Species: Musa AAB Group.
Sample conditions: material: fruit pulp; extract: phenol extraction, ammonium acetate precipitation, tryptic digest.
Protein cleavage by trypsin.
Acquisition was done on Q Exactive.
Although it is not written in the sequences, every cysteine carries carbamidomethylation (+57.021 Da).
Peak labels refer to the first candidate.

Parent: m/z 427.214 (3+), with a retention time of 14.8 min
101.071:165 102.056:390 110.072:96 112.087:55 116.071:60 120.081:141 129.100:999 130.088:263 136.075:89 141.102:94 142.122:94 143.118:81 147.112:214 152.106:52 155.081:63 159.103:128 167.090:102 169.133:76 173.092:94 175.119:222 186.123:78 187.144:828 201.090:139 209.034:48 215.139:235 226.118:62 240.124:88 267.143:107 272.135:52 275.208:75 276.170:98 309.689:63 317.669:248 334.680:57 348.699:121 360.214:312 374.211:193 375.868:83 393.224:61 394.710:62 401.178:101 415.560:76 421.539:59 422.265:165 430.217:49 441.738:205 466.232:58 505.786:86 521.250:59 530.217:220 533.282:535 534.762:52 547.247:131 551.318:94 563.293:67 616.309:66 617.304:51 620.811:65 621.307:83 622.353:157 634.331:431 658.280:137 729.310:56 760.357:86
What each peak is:
mz,ion
101.071,imm. Q
102.056,imm. E
112.087,imm. R-NH3
120.081,imm. F
130.088,y1-NH3
147.112,y1
201.090,b3++
272.135,b2
275.208,y2
401.178,b3
421.539,precursor-NH3+++
530.217,b4
551.318,y4
622.353,y5
658.280,b5
729.310,b6
Likeliest peptide: DREEQAEFKK 0.99
Modifications: none | Calculated monoisotopic mass: 1278.6204 Da | Share of listed intensity explained: 24% | Stretches of unproven order: D1-R2, E7-F8